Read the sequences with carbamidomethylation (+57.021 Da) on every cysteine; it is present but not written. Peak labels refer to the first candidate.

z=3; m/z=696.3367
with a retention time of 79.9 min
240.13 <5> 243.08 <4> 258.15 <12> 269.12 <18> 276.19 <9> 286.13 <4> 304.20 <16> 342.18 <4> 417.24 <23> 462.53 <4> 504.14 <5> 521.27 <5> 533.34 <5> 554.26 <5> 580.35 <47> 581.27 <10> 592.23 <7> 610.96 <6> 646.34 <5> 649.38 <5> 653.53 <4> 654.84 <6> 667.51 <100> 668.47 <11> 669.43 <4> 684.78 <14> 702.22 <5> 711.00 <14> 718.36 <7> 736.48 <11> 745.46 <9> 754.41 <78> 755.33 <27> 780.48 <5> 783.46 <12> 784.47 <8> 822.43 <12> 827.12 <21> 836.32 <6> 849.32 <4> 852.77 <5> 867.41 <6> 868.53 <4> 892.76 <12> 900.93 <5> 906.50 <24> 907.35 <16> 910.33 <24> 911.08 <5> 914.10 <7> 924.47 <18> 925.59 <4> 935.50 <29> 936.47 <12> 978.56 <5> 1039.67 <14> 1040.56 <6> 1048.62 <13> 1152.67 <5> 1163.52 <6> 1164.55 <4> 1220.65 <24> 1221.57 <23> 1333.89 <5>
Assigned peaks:
b3+	243.08
y2-H2O+	286.13
y2+	304.20
y3+	417.24
b5+	521.27
y4+	580.35
y4+ isotope	581.27
b6+	592.23
b12++	610.96
y5-H2O+	649.38
y5+ or b13++	667.51
b14++	711.00
y6-H2O+	736.48
b15-H2O++	745.46
y6+	754.41
y6+ isotope	755.33
b8+	822.43
b16-H2O++	827.12
y7+	867.41
y7+ isotope	868.53
b17++	892.76
y8-H2O+	906.50
y8-H2O+ isotope	907.35
y16-H2O++	914.10
y8+	924.47
y8+ isotope	925.59
b9+	935.50
b9+ isotope	936.47
y9+	1039.67
y9+ isotope	1040.56
b10+	1048.62
y10+	1152.67
b11+	1163.52
b11+ isotope	1164.55
b12+	1220.65
b12+ isotope	1221.57
Call: NGADYATEIIDGLSSYLER
Reliability: very high, 99%
Close rivals: nothing close
PTMs: none
Formula: C90H139N23O34
Monoisotopic mass: 2085.9855 Da
Error: +1.3 ppm
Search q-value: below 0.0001
Protein match: Dihydroorotate dehydrogenase 2 (H641_03812, U1FC64)
Precursor neutral mass: 2085.988 Da

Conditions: Taxonomy: Cutibacterium granulosum DSM 20700. Proteins were proteolysed with trypsin. The mass spectrometer used was Orbitrap Fusion Lumos, with CID as the fragmentation method. Fragment m/z values are accurate only to about 0.5.